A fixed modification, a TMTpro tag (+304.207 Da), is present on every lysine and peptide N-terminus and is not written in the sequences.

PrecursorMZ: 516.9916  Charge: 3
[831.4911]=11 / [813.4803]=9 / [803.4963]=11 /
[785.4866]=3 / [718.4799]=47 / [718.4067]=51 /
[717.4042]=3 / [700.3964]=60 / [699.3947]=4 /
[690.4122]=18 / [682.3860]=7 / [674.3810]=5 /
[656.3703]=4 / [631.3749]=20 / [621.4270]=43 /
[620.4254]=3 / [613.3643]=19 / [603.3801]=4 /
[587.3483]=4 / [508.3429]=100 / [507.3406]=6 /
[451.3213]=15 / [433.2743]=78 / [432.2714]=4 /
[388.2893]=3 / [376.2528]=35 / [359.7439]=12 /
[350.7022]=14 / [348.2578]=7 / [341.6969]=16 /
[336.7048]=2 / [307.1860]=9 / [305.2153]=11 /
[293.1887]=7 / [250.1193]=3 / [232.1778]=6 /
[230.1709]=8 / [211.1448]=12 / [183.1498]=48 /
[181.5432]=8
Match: AGPTSLPLGK (0.99)
PTMs: only the fixed ones | Chemical formula: C58[13C]14H123N13[15N]4O19 | Precursor mass error: -0.2 ppm | Intensity explained: 84% | Cleavages seen: 8 of 9 | Protein match: Breast carcinoma-amplified sequence 1 homolog (Bcas1, Q80YN3) | Protein's organism: Mus musculus | Neutral mass: 1547.953 Da | Order not shown by the fragments: P3-T4
Peak identities:
| m/z | ion |
|---|---|
| 183.15 | int LP-CO |
| 211.14 | int LP |
| 305.22 | intact tag |
| 348.26 | a1 |
| 359.74 | y4++ |
| 376.25 | b1 |
| 433.27 | b2 |
| 451.32 | y1 |
| 508.34 | y2 |
| 603.38 | a4 |
| 613.36 | b4-H2O |
| 621.43 | y3 |
| 631.37 | b4 |
| 690.41 | a5 |
| 700.40 | b5-H2O |
| 718.41 | b5 |
| 718.48 | y4 |
| 803.50 | a6 |
| 813.48 | b6-H2O |
| 831.49 | b6 |

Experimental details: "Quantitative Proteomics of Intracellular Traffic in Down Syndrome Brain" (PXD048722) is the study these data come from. The sample material stems from Mus musculus. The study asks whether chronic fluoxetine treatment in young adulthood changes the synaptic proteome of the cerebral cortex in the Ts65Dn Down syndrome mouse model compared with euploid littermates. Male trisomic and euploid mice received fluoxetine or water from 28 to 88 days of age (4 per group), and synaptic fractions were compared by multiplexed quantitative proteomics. Experimental condition: strain: Ts65Dn x B6C3F1 offspring; material: cerebral cortex synaptic fraction; extract: Triton-insoluble synaptic fraction. Cleaved with trypsin. Spectra were acquired on Orbitrap Fusion.